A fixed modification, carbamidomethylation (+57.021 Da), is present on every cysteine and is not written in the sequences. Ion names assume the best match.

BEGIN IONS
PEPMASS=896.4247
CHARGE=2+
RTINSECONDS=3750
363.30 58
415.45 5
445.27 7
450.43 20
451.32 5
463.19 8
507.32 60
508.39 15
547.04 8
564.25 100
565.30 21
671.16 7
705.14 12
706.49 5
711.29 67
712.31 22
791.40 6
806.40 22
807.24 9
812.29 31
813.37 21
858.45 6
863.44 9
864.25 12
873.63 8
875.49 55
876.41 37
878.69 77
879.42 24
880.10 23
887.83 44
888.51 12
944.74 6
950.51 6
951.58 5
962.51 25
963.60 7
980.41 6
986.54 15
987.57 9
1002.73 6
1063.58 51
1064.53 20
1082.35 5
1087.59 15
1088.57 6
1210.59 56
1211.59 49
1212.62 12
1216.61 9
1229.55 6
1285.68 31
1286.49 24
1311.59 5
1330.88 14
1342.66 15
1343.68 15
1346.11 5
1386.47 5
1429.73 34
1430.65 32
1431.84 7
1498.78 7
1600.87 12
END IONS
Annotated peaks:
m/z 363.30: y3
m/z 507.32: y5
m/z 564.25: y6
m/z 711.29: y7
m/z 812.29: y8
m/z 986.54: y10
m/z 1087.59: y11
m/z 705.14: b6
m/z 806.40: b7
m/z 980.41: b9
m/z 1285.68: b12
m/z 1342.66: b13
m/z 1429.73: b14
m/z 1311.59: y13-NH3
m/z 875.49: b8-H2O
m/z 962.51: b9-H2O
m/z 1063.58: b10-H2O
m/z 1210.59: b11-H2O
m/z 1498.78: b15-H2O
m/z 1600.87: b16-NH3
m/z 450.43: y4 or y9++
m/z 887.83: precursor-H2O++
m/z 508.39: y5 iso1
m/z 565.30: y6 iso1
m/z 712.31: y7 iso1
m/z 807.24: b7 iso1
m/z 813.37: y8 iso1
m/z 876.41: b8-H2O iso1
m/z 987.57: y10 iso1
m/z 1088.57: y11 iso1
m/z 1211.59: b11-H2O iso1
m/z 1286.49: b12 iso1
m/z 1343.68: b13 iso1
m/z 1430.65: b14 iso1
Proposed peptide: (+43.01)-ATTFLQTSSTFGGSSTR - 90%
Mods: carbamylation on the N-terminus; Elemental formula: C75H118N22O29; Theoretical neutral mass: 1790.8435 Da; Mass error: -4.8 ppm; Share of listed intensity explained: 75%; Bonds covered: 8 of 16; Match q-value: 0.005; Protein: Keratin, type I cytoskeletal 15 (Krt15, Q61414); Taxon: Mus musculus; Stretches of unproven order: A1-Q6, S15-R17

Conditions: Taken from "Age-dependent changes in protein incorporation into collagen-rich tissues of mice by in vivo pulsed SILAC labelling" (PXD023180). Sample from Mus musculus. Conditions of this sample: treatment: pulsed SILAC heavy lysine diet. The protease used was trypsin. Frag. method: CID. Expect fragment mass errors of up to 0.5 m/z.